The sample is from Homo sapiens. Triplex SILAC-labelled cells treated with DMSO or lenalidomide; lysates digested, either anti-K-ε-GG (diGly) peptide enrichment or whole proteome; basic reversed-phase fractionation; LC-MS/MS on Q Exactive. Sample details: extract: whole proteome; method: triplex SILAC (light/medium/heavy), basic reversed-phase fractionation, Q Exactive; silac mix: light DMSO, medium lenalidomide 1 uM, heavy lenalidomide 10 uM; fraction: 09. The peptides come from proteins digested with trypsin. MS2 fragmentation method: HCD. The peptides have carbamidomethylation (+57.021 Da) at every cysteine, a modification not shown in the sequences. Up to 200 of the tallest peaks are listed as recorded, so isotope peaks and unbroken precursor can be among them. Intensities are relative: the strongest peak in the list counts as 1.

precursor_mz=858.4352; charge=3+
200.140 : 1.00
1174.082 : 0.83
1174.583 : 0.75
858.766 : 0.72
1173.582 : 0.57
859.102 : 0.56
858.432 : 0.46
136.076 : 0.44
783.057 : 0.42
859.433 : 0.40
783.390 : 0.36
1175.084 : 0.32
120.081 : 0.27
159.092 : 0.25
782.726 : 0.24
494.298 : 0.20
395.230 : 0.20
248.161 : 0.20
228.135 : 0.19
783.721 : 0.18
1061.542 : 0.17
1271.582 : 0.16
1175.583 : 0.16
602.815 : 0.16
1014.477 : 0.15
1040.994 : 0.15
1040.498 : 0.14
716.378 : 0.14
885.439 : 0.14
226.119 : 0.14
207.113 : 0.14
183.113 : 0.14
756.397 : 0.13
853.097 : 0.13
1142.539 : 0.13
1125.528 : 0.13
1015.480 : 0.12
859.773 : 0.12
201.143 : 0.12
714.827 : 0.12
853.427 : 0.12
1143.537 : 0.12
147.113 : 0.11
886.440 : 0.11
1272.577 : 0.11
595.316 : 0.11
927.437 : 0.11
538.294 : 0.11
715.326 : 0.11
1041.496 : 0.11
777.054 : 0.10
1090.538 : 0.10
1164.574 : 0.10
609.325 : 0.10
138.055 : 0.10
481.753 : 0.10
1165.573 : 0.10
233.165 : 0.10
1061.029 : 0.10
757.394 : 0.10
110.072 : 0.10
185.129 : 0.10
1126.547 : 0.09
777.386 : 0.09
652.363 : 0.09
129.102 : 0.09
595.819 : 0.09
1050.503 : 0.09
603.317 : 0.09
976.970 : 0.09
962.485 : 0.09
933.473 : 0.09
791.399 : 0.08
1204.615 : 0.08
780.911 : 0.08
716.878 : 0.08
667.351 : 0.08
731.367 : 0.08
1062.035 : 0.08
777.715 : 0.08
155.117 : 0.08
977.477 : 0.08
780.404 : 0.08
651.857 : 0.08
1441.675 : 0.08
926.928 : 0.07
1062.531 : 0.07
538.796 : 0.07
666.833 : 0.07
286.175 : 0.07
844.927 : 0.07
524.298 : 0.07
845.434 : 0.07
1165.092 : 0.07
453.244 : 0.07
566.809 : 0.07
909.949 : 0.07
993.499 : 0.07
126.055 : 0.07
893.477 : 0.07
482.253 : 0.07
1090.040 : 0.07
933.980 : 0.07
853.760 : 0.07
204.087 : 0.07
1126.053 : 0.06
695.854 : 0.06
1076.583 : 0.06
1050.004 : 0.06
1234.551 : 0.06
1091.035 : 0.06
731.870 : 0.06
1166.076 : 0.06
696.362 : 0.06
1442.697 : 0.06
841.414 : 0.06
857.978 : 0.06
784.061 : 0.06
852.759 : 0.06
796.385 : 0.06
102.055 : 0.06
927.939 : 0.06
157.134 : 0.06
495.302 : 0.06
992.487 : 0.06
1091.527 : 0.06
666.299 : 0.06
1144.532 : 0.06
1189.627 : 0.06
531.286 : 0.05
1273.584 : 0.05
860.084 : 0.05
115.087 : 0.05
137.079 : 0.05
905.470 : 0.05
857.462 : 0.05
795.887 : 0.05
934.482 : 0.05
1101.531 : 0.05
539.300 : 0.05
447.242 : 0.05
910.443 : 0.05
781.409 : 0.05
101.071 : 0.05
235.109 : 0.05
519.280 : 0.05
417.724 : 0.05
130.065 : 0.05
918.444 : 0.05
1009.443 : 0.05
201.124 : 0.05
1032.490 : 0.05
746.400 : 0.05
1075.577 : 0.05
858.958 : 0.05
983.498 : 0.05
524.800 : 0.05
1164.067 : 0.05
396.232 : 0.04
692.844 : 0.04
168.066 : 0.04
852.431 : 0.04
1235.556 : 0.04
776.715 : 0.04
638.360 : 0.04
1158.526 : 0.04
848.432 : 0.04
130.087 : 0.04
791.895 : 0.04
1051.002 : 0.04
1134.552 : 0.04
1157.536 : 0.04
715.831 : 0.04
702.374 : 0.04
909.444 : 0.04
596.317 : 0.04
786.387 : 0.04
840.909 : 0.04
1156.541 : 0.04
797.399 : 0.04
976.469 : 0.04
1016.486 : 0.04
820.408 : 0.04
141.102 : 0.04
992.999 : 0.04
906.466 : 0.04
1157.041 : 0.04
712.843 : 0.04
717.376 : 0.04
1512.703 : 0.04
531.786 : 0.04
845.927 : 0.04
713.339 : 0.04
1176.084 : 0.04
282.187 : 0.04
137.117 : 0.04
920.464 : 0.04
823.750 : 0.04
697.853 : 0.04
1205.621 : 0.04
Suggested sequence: NLPQHRFPAAGLEQEEFDVFTK
Est. probability: 99%
Runners-up: n/a
Elemental formula: C117H173N31O35; Calculated mass: 2572.2710 Da; Protein match: BMP-2-inducible protein kinase (BMP2K, Q9NSY1); Order taken from the database: N1-L2, P3-Q4, P8-A9
Peak annotations: y1 +K 147.113, y2 +T 248.161, y3 +F 395.230, y4 +V 494.298, y5 +D 609.325, y6 +F 756.397, y7 +E 885.439, y8 +E 1014.477, y9 +Q 1142.539, y10 +E 1271.582, y11^2 +L 692.844, y12 +G 1441.675, y15^2 +PAA 840.909, y17^2 +RF 992.487, y18^2 +H 1061.029, y20^2 +PQ 1173.582, y20^3 782.726, b2 +NL 228.135, b4 +PQ 453.244, b6 +HR 746.400, b7 +F 893.477, b7^2 447.242, b9^2 +PA 531.286, b10^2 +A 566.809, b11 +G 1189.627, b11^2 595.316, b12^2 +L 651.857, b13^2 +E 716.378, b14^2 +Q 780.404, b15^2 +E 844.927, b16^2 +E 909.444, b18^2 +FD 1040.498, b19^2 +V 1090.040, y1-H2O 129.102, y1-NH3 130.087, y17-H2O^2 983.498, y20-H2O^2 1164.574, a2 200.140, precursor-H2O^3 852.431, precursor^3 858.432, PQ internal 226.119, PQHR internal 519.280, imm(Q) 101.071, imm(E) 102.055, imm(H) 110.072, imm(F) 120.081, a2 M+1 201.143, y3 M+1 396.232, y4 M+1 495.302, b9^2 M+1 531.786, b11^2 M+1 595.819, b11^2 M+2 596.317, b12^2 M+1 652.363, b13^2 M+1 716.878, b13^2 M+2 717.376, y6 M+1 757.394, b14^2 M+1 780.911, b14^2 M+2 781.409, y20^3 M+1 783.057, y20^3 M+2 783.390, y20^3 M+3 783.721, y15^2 M+1 841.414, b15^2 M+1 845.434, precursor-H2O^3 M+1 852.759, precursor-H2O^3 M+2 853.097, precursor-H2O^3 M+3 853.427, precursor^3 M+1 858.766, precursor^3 M+2 859.102, precursor^3 M+3 859.433, y7 M+1 886.440, b16^2 M+1 909.949, b16^2 M+2 910.443, y8 M+1 1015.480, y8 M+2 1016.486, b18^2 M+1 1040.994, b18^2 M+2 1041.496, b19^2 M+1 1090.538, b19^2 M+2 1091.035, y9 M+1 1143.537, y9 M+2 1144.532, y20^2 M+1 1174.082, y20^2 M+2 1174.583, y20^2 M+3 1175.084, y10 M+1 1272.577, y10 M+2 1273.584